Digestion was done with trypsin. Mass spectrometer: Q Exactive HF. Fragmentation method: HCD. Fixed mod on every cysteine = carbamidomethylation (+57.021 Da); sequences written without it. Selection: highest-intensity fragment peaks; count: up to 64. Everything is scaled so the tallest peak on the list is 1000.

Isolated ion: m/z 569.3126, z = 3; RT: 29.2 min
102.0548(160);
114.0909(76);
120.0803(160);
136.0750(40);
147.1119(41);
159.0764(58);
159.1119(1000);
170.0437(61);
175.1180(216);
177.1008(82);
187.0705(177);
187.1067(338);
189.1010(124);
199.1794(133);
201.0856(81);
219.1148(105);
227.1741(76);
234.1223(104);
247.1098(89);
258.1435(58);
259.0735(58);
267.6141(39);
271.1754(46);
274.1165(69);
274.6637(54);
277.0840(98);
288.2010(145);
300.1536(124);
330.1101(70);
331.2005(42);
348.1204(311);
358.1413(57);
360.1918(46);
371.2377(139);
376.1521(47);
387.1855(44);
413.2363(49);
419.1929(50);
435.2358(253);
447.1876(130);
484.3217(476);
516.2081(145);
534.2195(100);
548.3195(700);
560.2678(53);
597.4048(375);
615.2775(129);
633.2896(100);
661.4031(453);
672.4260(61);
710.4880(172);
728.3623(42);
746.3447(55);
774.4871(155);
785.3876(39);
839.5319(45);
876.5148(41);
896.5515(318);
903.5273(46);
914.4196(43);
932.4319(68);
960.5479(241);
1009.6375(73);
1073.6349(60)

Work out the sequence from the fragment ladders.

Precursor m/z 569.3126, charge 3+, neutral mass 1704.916 Da.

y-ion series, C-terminus onward, starting at 19.018 (water plus a proton):
y1 175.1180: +156.1002 = R
y2 288.2010: +113.0830 = L/I
y3 435.2358: +147.0348 = M(+15.99)
y4 548.3195: +113.0837 = L/I
y5 661.4031: +113.0836 = L/I
y6 774.4871: +113.0840 = L/I
y7 903.5273: +129.0402 = E
y8 960.5479: +57.0206 = G
y9 1073.6349: +113.0870 = L/I
Going from the last y ion to the whole peptide (MH+): 632.29 = a gap (residues unknown)

b series, N-terminal end first, starting from the mass of a proton (1.007):
b2 187.1067: +186.0994 = maybe S + V; order not shown
b3 258.1435: +71.0368 = A
b4 387.1855: +129.0420 = E
b5 534.2195: +147.0340 = M(+15.99)
b6 633.2896: +99.0701 = V
b? 932.4319: +299.1423 = a gap (residues unknown)

Together the steps give [186.0994]AEM[+15.9949]VLGELLLM[+15.9949]LR, with each open stretch written as its mass. L = Leu or Ile.

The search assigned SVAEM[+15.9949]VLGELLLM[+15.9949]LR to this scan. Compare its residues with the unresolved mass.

Gap 186.0994 -> SV (186.100)
Calculated mass 1704.915 Da; observed 1704.916 Da.

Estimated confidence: confident, 99%
Annotated peaks: E immonium = 102.0548 | GE-CO internal = 159.0764 | a2 = 159.1119 | y1 = 175.1180 | GE internal = 187.0705 | b2 = 187.1067 | LL-CO internal = 199.1794 | AE internal = 201.0856 | M[+15.9949]V-CO internal = 219.1148 | LL internal = 227.1741 | M[+15.9949]V internal = 247.1098 | b3 = 258.1435 | EM[+15.9949]-H2O internal = 259.0735 | y2-NH3 = 271.1754 | y4 2+ = 274.6637 | EM[+15.9949] internal = 277.0840 | y2 = 288.2010 | VAE internal = 300.1536 | AEM[+15.9949]-H2O internal = 330.1101 | AEM[+15.9949] internal = 348.1204 | EM[+15.9949]V-H2O internal = 358.1413 | M[+15.9949]VL internal = 360.1918 | y3-CH4SO = 371.2377 | EM[+15.9949]V internal = 376.1521 | b4 = 387.1855 | LGEL internal = 413.2363 | y3 = 435.2358 | VAEM[+15.9949] internal = 447.1876 | y4-CH4SO = 484.3217 | b5-H2O = 516.2081 | b5 = 534.2195 | y4 = 548.3195 | y5-CH4SO = 597.4048 | b6-H2O = 615.2775 | b6 = 633.2896 | y5 = 661.4031 | y6-CH4SO = 710.4880 | b7-H2O = 728.3623 | y6 = 774.4871 | b8-H2O = 785.3876 | y7-CH4SO = 839.5319 | y8-CH4SO = 896.5515 | y7 = 903.5273 | b9-H2O = 914.4196 | b9 = 932.4319 | y8 = 960.5479 | y9-CH4SO = 1009.6375 | y9 = 1073.6349